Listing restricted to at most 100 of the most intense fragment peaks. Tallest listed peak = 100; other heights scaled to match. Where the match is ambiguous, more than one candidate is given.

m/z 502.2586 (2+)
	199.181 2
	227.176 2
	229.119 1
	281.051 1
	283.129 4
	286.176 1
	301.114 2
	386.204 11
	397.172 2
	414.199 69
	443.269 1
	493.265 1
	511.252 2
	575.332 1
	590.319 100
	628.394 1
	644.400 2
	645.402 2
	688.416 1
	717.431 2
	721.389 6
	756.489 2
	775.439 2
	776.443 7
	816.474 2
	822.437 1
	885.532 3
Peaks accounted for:
- y2 +TY, 283.129
- y4 +PL, 493.265
- y5 +P, 590.319
- b3 +GEN, 301.114
- b4 +L, 414.199
- b5 +P, 511.252
- b7 +PL, 721.389
- b8 +T, 822.437
- b4-NH3, 397.172
- a4, 386.204
Leading candidate: GENLPPLTY
Probability: 0.99
Molecular formula: C46H70N10O15
Precursor error: +0.4 ppm
Cleavages seen: 5 of 8
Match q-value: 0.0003
Species: Homo sapiens
Measured neutral mass: 1002.503 Da
Stretches of unproven order: G1-N3, P6-L7

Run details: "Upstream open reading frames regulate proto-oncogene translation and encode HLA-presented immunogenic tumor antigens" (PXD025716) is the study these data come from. Origin (species): Homo sapiens. Proteolytic digestion was not part of the sample preparation. For these spectra the fragmentation method was CID.